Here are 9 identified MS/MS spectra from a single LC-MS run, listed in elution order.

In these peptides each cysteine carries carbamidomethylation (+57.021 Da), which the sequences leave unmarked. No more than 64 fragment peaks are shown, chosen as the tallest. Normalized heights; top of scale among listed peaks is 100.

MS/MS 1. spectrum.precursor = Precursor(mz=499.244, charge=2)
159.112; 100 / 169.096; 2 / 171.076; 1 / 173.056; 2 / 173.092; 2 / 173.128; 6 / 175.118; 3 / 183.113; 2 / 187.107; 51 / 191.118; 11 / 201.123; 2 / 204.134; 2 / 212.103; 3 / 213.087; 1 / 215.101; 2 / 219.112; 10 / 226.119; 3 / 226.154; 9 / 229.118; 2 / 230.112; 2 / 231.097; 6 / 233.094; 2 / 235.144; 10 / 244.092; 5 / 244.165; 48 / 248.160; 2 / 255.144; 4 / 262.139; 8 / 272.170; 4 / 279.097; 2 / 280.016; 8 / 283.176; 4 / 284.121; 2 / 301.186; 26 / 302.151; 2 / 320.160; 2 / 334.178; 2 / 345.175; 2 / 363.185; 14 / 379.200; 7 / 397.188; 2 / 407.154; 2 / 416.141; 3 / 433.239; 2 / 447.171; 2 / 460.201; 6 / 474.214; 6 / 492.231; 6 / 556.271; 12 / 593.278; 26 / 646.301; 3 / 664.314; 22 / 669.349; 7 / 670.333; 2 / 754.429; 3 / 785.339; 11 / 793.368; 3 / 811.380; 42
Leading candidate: SVFATETDK 0.99
Modified residues: none
Elemental formula: C43H68N10O17
Calculated mass: 996.4764 Da
Explained intensity: 61%
Protein match: NADP-dependent malic enzyme (PA5046, Q9HUD3)
Identified fragments:
159.112	a2+
169.096	b2-H2O+
173.092	internal AT
187.107	b2+
191.118	internal FA-CO
213.087	internal TE-H2O
219.112	internal FA
231.097	internal TE
262.139	y2+
302.151	internal FAT-H2O
320.160	internal FAT
334.178	b3+
345.175	y3-H2O+
363.185	y3+
397.188	y7-H2O++
447.171	internal TETD
474.214	y4-H2O+
492.231	y4+
593.278	y5+
646.301	y6-H2O+
664.314	y6+
793.368	y7-H2O+
811.380	y7+

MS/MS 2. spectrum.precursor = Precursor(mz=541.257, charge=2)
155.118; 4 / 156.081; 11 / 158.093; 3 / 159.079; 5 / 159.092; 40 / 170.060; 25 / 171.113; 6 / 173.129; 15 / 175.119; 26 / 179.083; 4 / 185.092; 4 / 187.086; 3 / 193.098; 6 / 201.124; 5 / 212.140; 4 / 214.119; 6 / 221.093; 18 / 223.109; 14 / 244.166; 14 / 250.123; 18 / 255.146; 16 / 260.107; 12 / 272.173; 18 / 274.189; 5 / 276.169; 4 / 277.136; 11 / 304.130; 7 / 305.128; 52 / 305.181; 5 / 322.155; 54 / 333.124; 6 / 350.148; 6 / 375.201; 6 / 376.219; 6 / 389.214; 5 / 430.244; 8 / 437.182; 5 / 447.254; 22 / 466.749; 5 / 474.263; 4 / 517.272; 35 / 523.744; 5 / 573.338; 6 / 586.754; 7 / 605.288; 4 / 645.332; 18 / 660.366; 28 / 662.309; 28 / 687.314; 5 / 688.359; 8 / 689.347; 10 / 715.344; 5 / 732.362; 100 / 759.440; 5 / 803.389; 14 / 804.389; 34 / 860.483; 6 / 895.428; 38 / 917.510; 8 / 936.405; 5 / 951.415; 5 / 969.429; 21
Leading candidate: WYSQSGTPR 0.99
Modified residues: none
Elemental formula: C48H68N14O15
Calculated mass: 1080.4989 Da
Explained intensity: 42%
Protein match: Aminopeptidase N (pepN, Q9HZC5)
Identified fragments:
158.093	y1-NH3+
159.092	W immonium
175.119	y1+
255.146	y2-NH3+
272.173	y2+
322.155	a2+
350.148	b2+
430.244	y4+
437.182	b3+
517.272	y5+
645.332	y6+
715.344	y7-NH3+
732.362	y7+
895.428	y8+
Apparently also in the isolation window: IGSYGTDVDR [z=2] - b2+ 171.113, y3+ 389.214, y5+ 605.288, y6+ 662.309, y9+ 969.429

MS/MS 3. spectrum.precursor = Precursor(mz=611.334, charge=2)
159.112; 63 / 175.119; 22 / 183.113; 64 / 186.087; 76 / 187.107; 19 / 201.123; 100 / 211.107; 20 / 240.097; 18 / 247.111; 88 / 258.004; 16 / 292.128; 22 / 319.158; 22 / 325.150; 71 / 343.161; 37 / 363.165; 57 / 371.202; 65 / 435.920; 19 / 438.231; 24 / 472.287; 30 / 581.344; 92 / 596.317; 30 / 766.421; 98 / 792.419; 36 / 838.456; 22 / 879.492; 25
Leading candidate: EVNLGQPIHSK 0.90
Modified residues: none
Elemental formula: C53H88N16O17
Calculated mass: 1220.6513 Da
Explained intensity: 53%
Protein match: endopeptidase La (PA4576, Q9HVK8)
Identified fragments:
186.087	internal GQ
201.123	a2+
211.107	b2-H2O+
325.150	b3-H2O+
343.161	b3+
371.202	y3+
438.231	b4-H2O+
581.344	y5+
766.421	y7+
879.492	y8+

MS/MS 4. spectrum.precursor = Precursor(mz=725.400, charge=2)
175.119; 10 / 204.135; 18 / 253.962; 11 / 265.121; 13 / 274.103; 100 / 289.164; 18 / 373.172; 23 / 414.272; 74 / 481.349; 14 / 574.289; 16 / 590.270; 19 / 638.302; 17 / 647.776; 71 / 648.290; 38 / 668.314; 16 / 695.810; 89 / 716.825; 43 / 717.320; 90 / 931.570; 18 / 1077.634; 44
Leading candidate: SGEVFSSTLKPIGK 0.90
Modified residues: none
Elemental formula: C65H108N16O21
Calculated mass: 1448.7875 Da
Explained intensity: 35%
Protein match: Enoyl-[acyl-carrier-protein] reductase [NADH] (fabV, Q9HZP8)
Identified fragments:
204.135	y2+
274.103	b3+
373.172	b4+
414.272	y4+
1077.634	y10+

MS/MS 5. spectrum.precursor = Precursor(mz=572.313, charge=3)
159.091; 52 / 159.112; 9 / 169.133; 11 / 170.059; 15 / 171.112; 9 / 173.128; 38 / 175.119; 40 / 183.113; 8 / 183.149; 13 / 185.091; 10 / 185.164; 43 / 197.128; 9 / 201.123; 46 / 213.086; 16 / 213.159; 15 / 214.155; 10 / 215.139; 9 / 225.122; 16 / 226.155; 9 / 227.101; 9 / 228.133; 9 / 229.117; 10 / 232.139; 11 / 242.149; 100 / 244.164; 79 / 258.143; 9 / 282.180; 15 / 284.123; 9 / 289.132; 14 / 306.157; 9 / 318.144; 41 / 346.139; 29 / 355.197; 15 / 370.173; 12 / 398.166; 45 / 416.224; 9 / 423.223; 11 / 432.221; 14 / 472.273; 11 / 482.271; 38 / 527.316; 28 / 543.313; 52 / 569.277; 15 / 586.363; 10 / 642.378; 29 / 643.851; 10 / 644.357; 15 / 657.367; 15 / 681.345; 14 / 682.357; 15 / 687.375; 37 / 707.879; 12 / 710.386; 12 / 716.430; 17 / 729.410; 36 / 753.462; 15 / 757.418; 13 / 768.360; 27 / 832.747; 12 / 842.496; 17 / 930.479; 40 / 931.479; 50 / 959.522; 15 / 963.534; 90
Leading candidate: LQLPDGQPLALHAEGR 0.90
Modified residues: none
Elemental formula: C75H123N23O23
Calculated mass: 1713.9162 Da
Explained intensity: 28%
Protein match: YhdP central domain-containing protein (PA4476, Q9HVU5)
Identified fragments:
175.119	y1+
214.155	a2+
225.122	b2-NH3+
232.139	y2+
242.149	b2+
282.180	internal PLA
398.166	internal PDGQ
432.221	y4+
482.271	y9++
569.277	y5+
682.357	y6+
963.534	y9+

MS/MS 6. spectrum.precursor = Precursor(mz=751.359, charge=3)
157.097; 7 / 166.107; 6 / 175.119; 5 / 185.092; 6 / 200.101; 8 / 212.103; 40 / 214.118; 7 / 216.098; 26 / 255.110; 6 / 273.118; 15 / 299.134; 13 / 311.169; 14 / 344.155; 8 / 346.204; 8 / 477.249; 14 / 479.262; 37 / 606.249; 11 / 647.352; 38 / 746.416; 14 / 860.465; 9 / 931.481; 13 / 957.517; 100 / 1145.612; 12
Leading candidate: TNGAFDPTTM(ox)GSVPNVGLMAQK 0.90
Modified residues: oxidation on M10
Elemental formula: C95H154N26O33S2
Calculated mass: 2251.0613 Da
Explained intensity: 87%
Protein match: Isocitrate dehydrogenase [NADP] (idh, Q9I0L4)
Identified fragments:
157.097	internal VG
200.101	internal AQ
212.103	internal PN
214.118	internal NV
216.098	b2+
255.110	b3-H2O+
273.118	b3+
311.169	internal VPN
344.155	b4+
346.204	y3+
477.249	y4+
479.262	y9++
606.249	b6+
647.352	y6+
746.416	y7+
860.465	y8+
957.517	y9+

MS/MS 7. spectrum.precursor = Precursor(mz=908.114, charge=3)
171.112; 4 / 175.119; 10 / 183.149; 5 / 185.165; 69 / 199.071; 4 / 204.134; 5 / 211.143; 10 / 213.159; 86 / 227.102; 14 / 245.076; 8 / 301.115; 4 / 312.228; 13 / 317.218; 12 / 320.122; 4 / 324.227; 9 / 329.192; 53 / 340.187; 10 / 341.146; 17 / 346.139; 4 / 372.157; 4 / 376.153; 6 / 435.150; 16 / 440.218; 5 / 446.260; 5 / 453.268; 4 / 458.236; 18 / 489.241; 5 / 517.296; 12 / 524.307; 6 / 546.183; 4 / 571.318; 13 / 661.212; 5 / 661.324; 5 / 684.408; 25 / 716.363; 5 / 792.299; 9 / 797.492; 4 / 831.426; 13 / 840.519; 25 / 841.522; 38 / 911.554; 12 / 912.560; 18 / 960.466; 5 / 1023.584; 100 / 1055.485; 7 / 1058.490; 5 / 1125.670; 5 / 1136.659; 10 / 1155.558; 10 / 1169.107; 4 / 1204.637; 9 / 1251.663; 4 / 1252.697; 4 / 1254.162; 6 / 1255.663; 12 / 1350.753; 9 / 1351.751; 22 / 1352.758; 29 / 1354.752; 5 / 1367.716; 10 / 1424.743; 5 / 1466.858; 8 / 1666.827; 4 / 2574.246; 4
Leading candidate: VEM(ox)VQIVDPATSYEALEGLTANAER 0.90
Modified residues: oxidation on M3
Elemental formula: C116H188N30O43S
Calculated mass: 2721.3167 Da
Explained intensity: 6%
Protein match: Serine--tRNA ligase (serS, Q9I0M6)
Identified fragments:
175.119	y1+
376.153	b3+
489.241	y4+
661.324	y6+
716.363	b6+
831.426	y8+
960.466	y9+
Apparently also in the isolation window: EDFGDDLPEIILEPGR [z=2] - b2+ 245.076, y3+ 329.192, y4+ 458.236, y5+ 571.318, b7+ 792.299, y9+ 1023.584, y10+ 1136.659

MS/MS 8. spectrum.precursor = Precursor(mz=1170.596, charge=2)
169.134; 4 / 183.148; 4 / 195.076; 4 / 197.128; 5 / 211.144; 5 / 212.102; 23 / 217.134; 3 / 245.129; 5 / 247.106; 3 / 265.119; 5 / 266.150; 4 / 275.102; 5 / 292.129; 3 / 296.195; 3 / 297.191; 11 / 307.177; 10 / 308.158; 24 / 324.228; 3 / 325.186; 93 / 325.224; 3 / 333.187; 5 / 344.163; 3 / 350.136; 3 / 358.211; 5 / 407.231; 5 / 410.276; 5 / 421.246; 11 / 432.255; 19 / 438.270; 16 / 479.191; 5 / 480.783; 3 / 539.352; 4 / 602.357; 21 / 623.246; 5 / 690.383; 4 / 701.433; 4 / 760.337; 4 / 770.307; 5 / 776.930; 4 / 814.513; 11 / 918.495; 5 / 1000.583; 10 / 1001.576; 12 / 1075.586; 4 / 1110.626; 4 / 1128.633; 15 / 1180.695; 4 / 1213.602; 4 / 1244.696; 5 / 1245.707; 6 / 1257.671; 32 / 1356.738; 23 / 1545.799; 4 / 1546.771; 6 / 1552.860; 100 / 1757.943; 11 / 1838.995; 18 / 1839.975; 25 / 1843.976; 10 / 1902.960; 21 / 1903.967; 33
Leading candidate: EYGFSGFPVVEQGELVGIVTGR 0.99
Modified residues: none
Elemental formula: C107H162N26O33
Calculated mass: 2339.1798 Da
Explained intensity: 41%
Protein match: Inosine-5'-monophosphate dehydrogenase (guaB, Q9HXM5)
Identified fragments:
265.119	a2+
275.102	b2-H2O+
292.129	internal GFS
296.195	internal PVV
333.187	y3+
350.136	b3+
432.255	y4+
479.191	b4-H2O+
602.357	y6+
623.246	b6-H2O+
701.433	y7+
770.307	b7-H2O+
776.930	y15++
814.513	y8+
1000.583	y10+
1110.626	y11-H2O+
1128.633	y11+
1257.671	y12+
1356.738	y13+
1552.860	y15+
1843.976	y18+
Apparently also in the isolation window: NPIIPFIEGDGIGVDISPVM(ox)IK [z=2] - b2+ 212.102, b3+ 325.186, y3+ 407.231, b4+ 438.270, y6+ 690.383, y8+ 918.495

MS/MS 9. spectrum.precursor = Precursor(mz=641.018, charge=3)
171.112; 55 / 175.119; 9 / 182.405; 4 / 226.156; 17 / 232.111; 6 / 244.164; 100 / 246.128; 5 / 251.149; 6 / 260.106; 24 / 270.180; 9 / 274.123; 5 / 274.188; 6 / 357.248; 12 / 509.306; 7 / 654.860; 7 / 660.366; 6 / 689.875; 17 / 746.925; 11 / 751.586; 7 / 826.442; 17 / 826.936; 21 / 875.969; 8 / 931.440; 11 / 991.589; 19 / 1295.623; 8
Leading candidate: AVVCLANMAHLVEGVLPK 0.90
Modified residues: only the fixed ones
Elemental formula: C85H145N23O23S2
Calculated mass: 1920.0325 Da
Explained intensity: 72%
Protein match: Long-chain-fatty-acid--CoA ligase (fadD1, Q9HYU4)
Identified fragments:
171.112	b2+
226.156	y2-H2O+
232.111	internal VC-CO
244.164	y2+
246.128	internal CL-CO
251.149	internal HL
260.106	internal VC
270.180	b3+
274.123	internal CL
357.248	y3+
689.875	y13++
875.969	y16++
991.589	y9+

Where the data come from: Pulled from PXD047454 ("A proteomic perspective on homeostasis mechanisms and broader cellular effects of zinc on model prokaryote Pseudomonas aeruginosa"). Sample: Pseudomonas aeruginosa PAO1. The protein sample was treated with trypsin for digestion. The instrument in this experiment was Q Exactive.